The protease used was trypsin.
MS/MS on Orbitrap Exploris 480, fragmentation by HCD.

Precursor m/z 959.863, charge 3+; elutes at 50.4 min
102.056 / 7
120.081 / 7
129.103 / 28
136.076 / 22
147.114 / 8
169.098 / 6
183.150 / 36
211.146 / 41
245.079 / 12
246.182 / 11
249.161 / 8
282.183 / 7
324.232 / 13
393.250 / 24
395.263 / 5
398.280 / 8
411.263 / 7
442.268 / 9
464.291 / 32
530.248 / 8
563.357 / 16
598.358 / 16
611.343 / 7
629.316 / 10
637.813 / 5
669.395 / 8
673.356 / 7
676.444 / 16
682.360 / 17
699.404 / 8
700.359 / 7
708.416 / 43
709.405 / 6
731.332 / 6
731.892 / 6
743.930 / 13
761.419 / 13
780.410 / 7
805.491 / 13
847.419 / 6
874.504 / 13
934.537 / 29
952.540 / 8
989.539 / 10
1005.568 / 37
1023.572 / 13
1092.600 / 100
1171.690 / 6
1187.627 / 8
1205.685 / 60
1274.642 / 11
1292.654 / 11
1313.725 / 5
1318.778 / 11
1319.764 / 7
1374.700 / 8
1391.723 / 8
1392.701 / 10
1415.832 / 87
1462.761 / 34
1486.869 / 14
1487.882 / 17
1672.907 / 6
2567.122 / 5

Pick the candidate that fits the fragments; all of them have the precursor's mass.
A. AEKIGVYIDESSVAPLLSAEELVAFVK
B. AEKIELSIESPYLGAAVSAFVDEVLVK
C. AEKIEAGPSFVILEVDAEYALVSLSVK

Selected: A, AEKIGVYIDESSVAPLLSAEELVAFVK.

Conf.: 99%
Annotation: 147.114 -> y1 | 246.182 -> y2 | 393.250 -> y3 | 464.291 -> y4 | 563.357 -> y5 | 282.183 -> y5^2+ | 676.444 -> y6 | 805.491 -> y7 | 934.537 -> y8 | 1005.568 -> y9 | 1092.600 -> y10 | 1205.685 -> y11 | 1318.778 -> y12 | 1415.832 -> y13 | 708.416 -> y13^2+ | 1486.869 -> y14 | 743.930 -> y14^2+ | 442.268 -> b4 | 598.358 -> b6 | 761.419 -> b7 | 874.504 -> b8 | 989.539 -> b9 | 1292.654 -> b12 | 1391.723 -> b13 | 1462.761 -> b14 | 731.892 -> b14^2+ | 780.410 -> b15^2+ | 1672.907 -> b16 | 129.103 -> y1-H2O | 699.404 -> y13-H2O^2+ | 1274.642 -> b12-H2O | 637.813 -> b12-H2O^2+ | 1374.700 -> b13-NH3 | 169.098 -> internal-AP | 183.150 -> internal-PL-CO | 211.146 -> internal-PL | 245.079 -> internal-DE | 324.232 -> internal-PLL | 398.280 -> internal-KIGV | 411.263 -> internal-PLLS | 611.343 -> internal-PLLSAE | 102.056 -> imm E | 120.081 -> imm F | 136.076 -> imm Y | 1487.882 -> y14 M+1